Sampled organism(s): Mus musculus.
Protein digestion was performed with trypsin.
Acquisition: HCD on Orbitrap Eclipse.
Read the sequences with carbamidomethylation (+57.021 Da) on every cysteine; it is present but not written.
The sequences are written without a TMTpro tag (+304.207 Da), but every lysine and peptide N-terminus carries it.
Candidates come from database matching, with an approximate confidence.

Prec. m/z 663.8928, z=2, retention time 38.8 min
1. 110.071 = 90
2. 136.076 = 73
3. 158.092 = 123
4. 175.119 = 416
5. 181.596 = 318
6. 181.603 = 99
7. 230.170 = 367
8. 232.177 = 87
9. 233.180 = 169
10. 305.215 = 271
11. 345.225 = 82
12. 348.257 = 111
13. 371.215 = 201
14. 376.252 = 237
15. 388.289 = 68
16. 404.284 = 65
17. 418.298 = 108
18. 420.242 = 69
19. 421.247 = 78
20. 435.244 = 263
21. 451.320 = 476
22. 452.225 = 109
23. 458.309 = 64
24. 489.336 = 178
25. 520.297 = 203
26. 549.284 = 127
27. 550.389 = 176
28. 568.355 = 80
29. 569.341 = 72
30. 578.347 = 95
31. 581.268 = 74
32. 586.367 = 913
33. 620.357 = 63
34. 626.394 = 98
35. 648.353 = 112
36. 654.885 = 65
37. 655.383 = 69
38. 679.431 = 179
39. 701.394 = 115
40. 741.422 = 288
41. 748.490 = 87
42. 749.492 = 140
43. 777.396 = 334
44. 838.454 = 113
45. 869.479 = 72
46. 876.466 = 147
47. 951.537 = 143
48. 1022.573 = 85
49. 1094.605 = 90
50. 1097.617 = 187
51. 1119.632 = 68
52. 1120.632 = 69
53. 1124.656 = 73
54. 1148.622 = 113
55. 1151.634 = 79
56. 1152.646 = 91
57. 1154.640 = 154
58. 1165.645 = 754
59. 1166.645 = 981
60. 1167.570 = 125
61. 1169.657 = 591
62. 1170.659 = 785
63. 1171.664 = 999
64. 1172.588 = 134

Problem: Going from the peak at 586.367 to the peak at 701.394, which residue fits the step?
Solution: Spacing 115.027 -> aspartate (D), residue mass 115.027.

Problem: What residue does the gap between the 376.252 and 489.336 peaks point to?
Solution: They sit 113.084 apart, and that matches leucine or isoleucine (L/I) (residue mass 113.084).

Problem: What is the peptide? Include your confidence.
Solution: ALHDQLGLR (very high)

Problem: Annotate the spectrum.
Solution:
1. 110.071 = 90 imm(H)
2. 136.076 = 73 ?
3. 158.092 = 123 y1-17
4. 175.119 = 416 y1
5. 181.596 = 318 ?
6. 181.603 = 99 ?
7. 230.170 = 367 ?
8. 232.177 = 87 ?
9. 233.180 = 169 ?
10. 305.215 = 271 intact tag
11. 345.225 = 82 y3
12. 348.257 = 111 a1
13. 371.215 = 201 b4^2
14. 376.252 = 237 b1
15. 388.289 = 68 ?
16. 404.284 = 65 ?
17. 418.298 = 108 ?
18. 420.242 = 69 ?
19. 421.247 = 78 ?
20. 435.244 = 263 b5^2
21. 451.320 = 476 ?
22. 452.225 = 109 ?
23. 458.309 = 64 y4
24. 489.336 = 178 b2
25. 520.297 = 203 b7^2
26. 549.284 = 127 ?
27. 550.389 = 176 ?
28. 568.355 = 80 ?
29. 569.341 = 72 y5-17
30. 578.347 = 95 ?
31. 581.268 = 74 ?
32. 586.367 = 913 y5
33. 620.357 = 63 ?
34. 626.394 = 98 b3
35. 648.353 = 112 ?
36. 654.885 = 65 precursor-18^2
37. 655.383 = 69 precursor-17^2
38. 679.431 = 179 ?
39. 701.394 = 115 y6
40. 741.422 = 288 b4
41. 748.490 = 87 ?
42. 749.492 = 140 ?
43. 777.396 = 334 ?
44. 838.454 = 113 y7
45. 869.479 = 72 b5
46. 876.466 = 147 ?
47. 951.537 = 143 y8
48. 1022.573 = 85 ?
49. 1094.605 = 90 ?
50. 1097.617 = 187 ?
51. 1119.632 = 68 ?
52. 1120.632 = 69 ?
53. 1124.656 = 73 ?
54. 1148.622 = 113 ?
55. 1151.634 = 79 ?
56. 1152.646 = 91 ?
57. 1154.640 = 154 ?
58. 1165.645 = 754 ?
59. 1166.645 = 981 ?
60. 1167.570 = 125 ?
61. 1169.657 = 591 ?
62. 1170.659 = 785 ?
63. 1171.664 = 999 ?
64. 1172.588 = 134 ?

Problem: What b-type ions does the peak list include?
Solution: b1, b2, b3, b4, b5 and b7.

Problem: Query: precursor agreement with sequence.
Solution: The calculated m/z comes out at 663.8943, for an error of -2.2 ppm.

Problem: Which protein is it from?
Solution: Long-chain fatty acid transport protein 2 (Slc27a2, O35488), residues 94 to 102.